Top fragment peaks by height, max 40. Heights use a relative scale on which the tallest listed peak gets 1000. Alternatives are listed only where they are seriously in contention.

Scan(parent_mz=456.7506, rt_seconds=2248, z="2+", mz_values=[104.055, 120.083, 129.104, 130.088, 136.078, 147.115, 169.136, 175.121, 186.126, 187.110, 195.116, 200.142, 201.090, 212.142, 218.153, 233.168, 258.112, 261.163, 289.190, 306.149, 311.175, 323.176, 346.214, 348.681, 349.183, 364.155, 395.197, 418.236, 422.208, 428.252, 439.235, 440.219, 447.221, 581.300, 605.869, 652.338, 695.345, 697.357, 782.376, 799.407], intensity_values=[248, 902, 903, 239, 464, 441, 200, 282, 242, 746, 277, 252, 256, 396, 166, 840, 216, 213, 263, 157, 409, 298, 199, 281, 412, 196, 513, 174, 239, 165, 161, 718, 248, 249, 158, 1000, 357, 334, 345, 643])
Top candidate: IFAYEAAK
Certainty: 99%
Modified residues: none | Formula: C44H65N9O12 | Monoisotopic mass: 911.4753 Da | Matched intensity: 53% | Measured neutral mass: 911.487 Da | Peptide ends: one end was not made by the enzyme | Residues whose order the peaks leave open: none
Fragment annotation: 120.08 F immonium | 129.10 y1-H2O | 130.09 y1-NH3 | 136.08 Y immonium | 147.12 y1 | 200.14 y2-H2O | 201.09 int. EA | 218.15 y2 | 233.17 a2 | 261.16 b2 | 289.19 y3 | 364.16 int. AYE | 418.24 y4 | 581.30 y5 | 652.34 y6 | 695.35 b6 | 782.38 y7-NH3 | 799.41 y7

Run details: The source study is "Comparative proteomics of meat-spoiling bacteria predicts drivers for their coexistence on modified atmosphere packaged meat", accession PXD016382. The sample: material: bacterial cells; medium: meat simulation medium; time: exponential growth phase. Protease used: trypsin. Instrument = Q Exactive HF-X; fragmentation = HCD.